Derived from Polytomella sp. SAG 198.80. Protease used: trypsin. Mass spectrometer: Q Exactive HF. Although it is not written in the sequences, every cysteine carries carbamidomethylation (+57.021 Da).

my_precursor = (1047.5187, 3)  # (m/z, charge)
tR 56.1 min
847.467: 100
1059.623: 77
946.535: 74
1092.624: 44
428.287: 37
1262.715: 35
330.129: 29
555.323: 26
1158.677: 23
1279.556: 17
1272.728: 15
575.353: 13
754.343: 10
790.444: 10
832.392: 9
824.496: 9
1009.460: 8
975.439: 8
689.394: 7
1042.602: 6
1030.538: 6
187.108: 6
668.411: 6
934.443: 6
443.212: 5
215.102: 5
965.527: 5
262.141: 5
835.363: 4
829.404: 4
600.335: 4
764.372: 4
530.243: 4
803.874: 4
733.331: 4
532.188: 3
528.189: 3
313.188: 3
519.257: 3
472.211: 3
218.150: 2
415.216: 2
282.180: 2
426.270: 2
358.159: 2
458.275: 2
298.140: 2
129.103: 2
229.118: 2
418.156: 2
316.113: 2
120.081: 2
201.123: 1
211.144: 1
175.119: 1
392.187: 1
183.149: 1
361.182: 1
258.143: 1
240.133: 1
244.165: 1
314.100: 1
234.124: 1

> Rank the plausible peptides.
- DVDLSEDEAYLKDNNFNVLVGTNFPLAK	0.99

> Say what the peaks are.
y2 at 218.150; y4 at 428.287; y5 at 575.353; y6 at 689.394; y7 at 790.444; y8 at 847.467; y9 at 946.535; y10 at 1059.623; y11 at 1158.677; y12 at 1272.728; b2 at 215.102; b3 at 330.129; b4 at 443.212; b5 at 530.243; y1-18 at 129.103; y2-17 at 201.123; y10-17 at 1042.602; a2 at 187.108; a4 at 415.216; internal PL-28 at 183.149; internal PL at 211.144; internal DL at 229.118; internal VGT-18 at 240.133; internal VGT at 258.143; internal PLA at 282.180; internal DEA at 316.113; internal NVLV at 426.270; internal KDNN at 472.211; immonium F at 120.081

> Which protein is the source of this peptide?
Ubiquitin-like 1-activating enzyme E1A (PPAR00522_LOCUS17357, A0A7S0VEH5, Polytomella parva), residues 132 to 159.

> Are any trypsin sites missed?
The sequence shows 1: after K12.

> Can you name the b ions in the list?
b2, b3, b4 and b5.